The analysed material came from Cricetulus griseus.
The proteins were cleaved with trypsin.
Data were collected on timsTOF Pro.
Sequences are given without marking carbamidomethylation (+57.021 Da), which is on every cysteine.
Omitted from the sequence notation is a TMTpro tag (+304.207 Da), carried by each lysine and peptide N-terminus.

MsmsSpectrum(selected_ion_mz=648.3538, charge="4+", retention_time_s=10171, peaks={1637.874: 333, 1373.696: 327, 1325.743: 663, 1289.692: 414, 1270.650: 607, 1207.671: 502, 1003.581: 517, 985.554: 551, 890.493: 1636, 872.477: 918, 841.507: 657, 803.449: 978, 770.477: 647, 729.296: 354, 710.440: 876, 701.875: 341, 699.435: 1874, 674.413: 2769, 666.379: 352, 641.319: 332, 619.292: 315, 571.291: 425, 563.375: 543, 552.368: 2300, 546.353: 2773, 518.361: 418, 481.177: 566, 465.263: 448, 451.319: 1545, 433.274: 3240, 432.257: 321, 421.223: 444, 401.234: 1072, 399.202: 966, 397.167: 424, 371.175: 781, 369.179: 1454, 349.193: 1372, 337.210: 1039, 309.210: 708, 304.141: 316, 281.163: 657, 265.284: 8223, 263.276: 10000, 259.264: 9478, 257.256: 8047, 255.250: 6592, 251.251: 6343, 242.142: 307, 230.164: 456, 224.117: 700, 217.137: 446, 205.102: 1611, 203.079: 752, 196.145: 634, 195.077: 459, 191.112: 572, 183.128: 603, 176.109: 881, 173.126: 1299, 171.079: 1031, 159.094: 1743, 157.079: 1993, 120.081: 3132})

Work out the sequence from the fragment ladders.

Given a precursor m/z of 648.3538 and a charge of 4+, the neutral mass equals 2589.386 Da.

y series from the C-terminal end, starting value H2O + H+ (19.018):
y1 451.319: +432.301 = K(+304.21)
y2 552.368: +101.049 = T
y3 699.435: +147.067 = F
y4 770.477: +71.042 = A
y5 841.507: +71.030 = A
From the last y ion up to MH+: 1748.89 = an open gap

The b series is read from the N-terminus and starts from a proton (1.007):
b1 433.274: +432.267 = Q with the terminal +304.21
b2 546.353: +113.079 = L/I
b3 674.413: +128.060 = Q
b4 803.449: +129.036 = E
b5 890.493: +87.044 = S
b6 1003.581: +113.088 = L/I

Across the two ladders, b 1003.581 to the complement of y 841.507: 746.31 = an open gap

These singly charged ions give only part of the sequence: QLQESL[746.31]AAFTK. Any L could be I.

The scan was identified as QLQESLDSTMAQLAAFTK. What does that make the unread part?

DSTMAQL accounts for the 746.31 gap (calc. 746.327).
Total: 2589.397 Da calculated, 2589.386 Da from the precursor.

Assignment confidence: near certain, 99%
Peak labels: b1 433.274 | imm(F) 120.081 | b2 546.353 | b3 674.413 | y2 552.368 | y3 699.435 | b5 890.493 | y1 451.319 | b4 803.449 | b5-H2O 872.477 | y5 841.507 | y4 770.477 | b6-H2O 985.554 | b6 1003.581 | a2 518.361